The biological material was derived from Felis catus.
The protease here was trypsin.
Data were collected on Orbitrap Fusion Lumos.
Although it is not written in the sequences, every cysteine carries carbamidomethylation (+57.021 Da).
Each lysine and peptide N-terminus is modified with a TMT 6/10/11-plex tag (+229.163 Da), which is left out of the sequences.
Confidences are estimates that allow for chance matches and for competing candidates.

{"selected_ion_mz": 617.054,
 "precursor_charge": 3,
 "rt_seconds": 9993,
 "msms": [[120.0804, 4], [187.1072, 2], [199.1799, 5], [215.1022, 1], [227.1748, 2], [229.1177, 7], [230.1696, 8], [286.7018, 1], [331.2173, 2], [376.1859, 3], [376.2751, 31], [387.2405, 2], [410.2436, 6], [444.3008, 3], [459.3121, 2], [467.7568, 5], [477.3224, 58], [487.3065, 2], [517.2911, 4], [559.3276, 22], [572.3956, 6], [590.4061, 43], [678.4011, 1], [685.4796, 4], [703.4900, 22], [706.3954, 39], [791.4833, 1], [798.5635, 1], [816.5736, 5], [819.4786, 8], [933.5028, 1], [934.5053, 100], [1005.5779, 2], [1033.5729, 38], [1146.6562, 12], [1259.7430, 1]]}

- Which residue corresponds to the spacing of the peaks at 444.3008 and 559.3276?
  A residue mass of 115.0269, that of aspartate (D), matches the observed gap of 115.0268.

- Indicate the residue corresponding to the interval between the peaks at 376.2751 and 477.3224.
  The peaks are 101.0473 apart, matching threonine (T) with residue mass 101.0477.

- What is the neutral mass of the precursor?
  A neutral mass of 1848.140 Da follows from (m/z − 1.00728) × 3.

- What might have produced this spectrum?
  TLDFIDVLLLTK (confidence 99%)

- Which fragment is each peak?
  b6 934.5053, y2 477.3224, y3 590.4061, b4 706.3954, b7 1033.5729, y1 376.2751, b3 559.3276, y4 703.4900, b8 1146.6562, b5 819.4786, tag ion 230.1696, int LD 229.1177, y3-H2O 572.3956, y5 816.5736, int LL-CO 199.1799, y4-H2O 685.4796, immonium F 120.0804, int LDF 376.1859, b2 444.3008, int LL 227.1748, int DV-CO 187.1072, b1 331.2173, y2-H2O 459.3121, a7 1005.5779, a4 678.4011, b9 1259.7430, y5-H2O 798.5635, a5 791.4833, y3-H2O++ 286.7018, int DV 215.1022

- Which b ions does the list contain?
  b1, b2, b3, b4, b5, b6, b7, b8 and b9.

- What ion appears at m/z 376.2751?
  Ion y1 is the peak at m/z 376.2751: the last residue (K), charge 1+.